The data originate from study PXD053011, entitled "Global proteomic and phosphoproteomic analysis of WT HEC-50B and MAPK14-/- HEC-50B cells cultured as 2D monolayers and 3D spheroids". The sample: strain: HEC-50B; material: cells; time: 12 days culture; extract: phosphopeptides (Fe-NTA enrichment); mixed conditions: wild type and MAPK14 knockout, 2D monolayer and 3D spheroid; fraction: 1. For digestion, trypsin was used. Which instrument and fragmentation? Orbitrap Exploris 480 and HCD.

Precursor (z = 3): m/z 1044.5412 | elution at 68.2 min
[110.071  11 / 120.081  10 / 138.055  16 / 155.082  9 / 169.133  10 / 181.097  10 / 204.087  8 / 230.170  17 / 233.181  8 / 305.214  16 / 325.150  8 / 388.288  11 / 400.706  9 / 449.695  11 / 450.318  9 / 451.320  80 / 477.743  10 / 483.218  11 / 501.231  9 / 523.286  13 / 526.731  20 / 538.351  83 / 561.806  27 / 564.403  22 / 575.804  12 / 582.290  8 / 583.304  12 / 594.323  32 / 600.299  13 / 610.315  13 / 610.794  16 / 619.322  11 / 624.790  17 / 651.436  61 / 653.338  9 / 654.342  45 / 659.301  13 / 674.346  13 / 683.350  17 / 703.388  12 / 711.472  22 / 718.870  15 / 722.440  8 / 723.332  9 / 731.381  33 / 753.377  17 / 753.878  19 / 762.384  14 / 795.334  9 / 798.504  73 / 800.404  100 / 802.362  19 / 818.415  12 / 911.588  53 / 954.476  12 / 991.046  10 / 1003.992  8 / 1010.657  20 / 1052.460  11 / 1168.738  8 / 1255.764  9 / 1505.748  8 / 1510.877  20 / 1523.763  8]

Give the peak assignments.
451.32 y1+, 538.35 y2+, 651.44 y3+, 798.50 y4+, 911.59 y5+, 1010.66 y6+, 1255.76 y9+, 1510.88 y12+, 523.29 b2+, 594.32 b3+, 731.38 b4+, 449.70 b5++, 1052.46 b7+, 526.73 b7++, 624.79 b9++, 800.40 b5-H3PO4+, 400.71 b5-H3PO4++, 954.48 b7-H3PO4+, 477.74 b7-H3PO4++, 575.80 b9-H3PO4++, 619.32 b10-H3PO4++, 659.30 b10-H2O++, 683.35 b11-H3PO4++, 723.33 b11-H2O++, 718.87 b12-H3PO4++, 1523.76 b13-H3PO4+, 762.38 b13-H3PO4++, 802.36 b13-H2O++, 703.39 a4+, 155.08 int. PG, 501.23 int. PGTSSA, 110.07 imm. H, 120.08 imm. F, 305.21 tag ion

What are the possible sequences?
[+304.2071]-SMAHS[+79.9663]PGPVSQASPGTSSAVLFLSK[+304.2071] [0.99]